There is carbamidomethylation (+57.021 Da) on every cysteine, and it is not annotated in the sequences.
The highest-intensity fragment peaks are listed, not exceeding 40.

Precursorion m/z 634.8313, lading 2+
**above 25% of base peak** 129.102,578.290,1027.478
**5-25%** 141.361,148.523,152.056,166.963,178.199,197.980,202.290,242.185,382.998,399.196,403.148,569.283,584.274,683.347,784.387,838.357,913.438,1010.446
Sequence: IKNETVNAHDK - 0.99
Theoretical neutral mass: 1267.6521 Da; Error: -3.2 ppm; Backbone bonds with an ion: 7 of 10; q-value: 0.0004; Source protein: histidine kinase (Fjoh_4193, A5FC73); Protein's organism: Flavobacterium johnsoniae; Order taken from the database: N7-A8, H9-K11
What each peak is: {"129.10": "y1-H2O", "242.19": "b2", "399.20": "y3", "569.28": "b5-NH3", "578.29": "y10++", "584.27": "y5", "683.35": "y6", "784.39": "y7", "913.44": "y8", "1010.45": "y9-NH3", "1027.48": "y9"}

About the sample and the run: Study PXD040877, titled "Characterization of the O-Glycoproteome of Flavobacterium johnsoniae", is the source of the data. The material is from Flavobacterium johnsoniae UW101. Sample conditions: strain: UW101; extract: SDS-PAGE gel bands, trypsin digest. The peptides come from proteins digested with trypsin. Analysis was carried out on Orbitrap Fusion Lumos.